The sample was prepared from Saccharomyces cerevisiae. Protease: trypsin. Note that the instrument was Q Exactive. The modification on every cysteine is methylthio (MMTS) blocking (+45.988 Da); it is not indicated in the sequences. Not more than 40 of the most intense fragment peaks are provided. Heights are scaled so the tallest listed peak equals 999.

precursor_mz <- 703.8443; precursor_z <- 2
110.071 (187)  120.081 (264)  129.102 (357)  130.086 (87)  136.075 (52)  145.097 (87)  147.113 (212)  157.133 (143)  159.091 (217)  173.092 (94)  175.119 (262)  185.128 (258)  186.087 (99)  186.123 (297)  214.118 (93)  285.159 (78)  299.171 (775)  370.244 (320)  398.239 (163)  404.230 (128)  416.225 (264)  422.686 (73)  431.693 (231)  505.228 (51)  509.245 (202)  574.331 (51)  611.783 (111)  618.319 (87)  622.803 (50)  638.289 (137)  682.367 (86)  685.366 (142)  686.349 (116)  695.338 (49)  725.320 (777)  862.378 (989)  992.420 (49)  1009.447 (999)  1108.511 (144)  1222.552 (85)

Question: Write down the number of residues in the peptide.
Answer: A total of 12 residues.

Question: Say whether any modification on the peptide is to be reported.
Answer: No, none.

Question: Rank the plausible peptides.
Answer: LANVFHSEGNYR
Confidence in the match: very high, 99%

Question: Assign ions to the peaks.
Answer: 175.12 = y1; 509.25 = y4; 638.29 = y5; 725.32 = y6; 862.38 = y7; 431.69 = y7^2; 1009.45 = y8; 505.23 = y8^2; 1108.51 = y9; 1222.55 = y10; 611.78 = y10^2; 185.13 = b2; 299.17 = b3; 398.24 = b4; 682.37 = b6; 422.69 = y7-H2O^2; 992.42 = y8-NH3; 157.13 = a2; 370.24 = a4; 186.09 = AN internal; 186.12 = NV-CO internal; 214.12 = NV internal; 110.07 = immonium H; 120.08 = immonium F; 136.08 = immonium Y

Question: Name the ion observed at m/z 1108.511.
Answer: At m/z 1108.511 the ion is y9, which denotes the last 9 residues (VFHSEGNYR), charge 1+.

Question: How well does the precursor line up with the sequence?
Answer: Calc. m/z 703.8442, error +0.1 ppm.

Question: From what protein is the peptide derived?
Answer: NET1-associated nuclear protein 1 (NAN1, Q02931), residues 141 to 152.